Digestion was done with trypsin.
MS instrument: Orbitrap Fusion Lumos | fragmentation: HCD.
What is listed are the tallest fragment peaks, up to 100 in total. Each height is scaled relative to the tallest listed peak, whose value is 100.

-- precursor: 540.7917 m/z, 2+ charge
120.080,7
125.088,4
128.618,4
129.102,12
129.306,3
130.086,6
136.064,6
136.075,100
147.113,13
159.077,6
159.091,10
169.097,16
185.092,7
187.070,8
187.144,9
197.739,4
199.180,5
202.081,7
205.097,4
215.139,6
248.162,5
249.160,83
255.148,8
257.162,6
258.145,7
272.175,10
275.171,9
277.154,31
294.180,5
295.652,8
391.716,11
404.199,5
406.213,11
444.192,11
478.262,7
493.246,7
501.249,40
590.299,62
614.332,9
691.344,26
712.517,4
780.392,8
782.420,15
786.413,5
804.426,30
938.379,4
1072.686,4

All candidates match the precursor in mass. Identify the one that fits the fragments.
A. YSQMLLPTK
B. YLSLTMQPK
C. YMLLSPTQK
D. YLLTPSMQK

D; YLLTPSMQK. Matches (b and y ions) = 2 for A, 3 for B, 2 for C and 9 for D.

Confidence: 0.99
Fragment annotation: imm Y at 136.075; a2 at 249.160; y5 at 590.299; b2 at 277.154; y7 at 804.426; y6 at 691.344; y1 at 147.113; y1-H2O at 129.102; y3 at 406.213; internal PSMQ at 444.192; y2 at 275.171; internal LT-CO at 187.144; y5²⁺ at 295.652; y4 at 493.246; y2-NH3 at 258.145; internal PS at 185.092; internal LT at 215.139; y2-H2O at 257.162; y1-NH3 at 130.086; y7-H2O at 786.413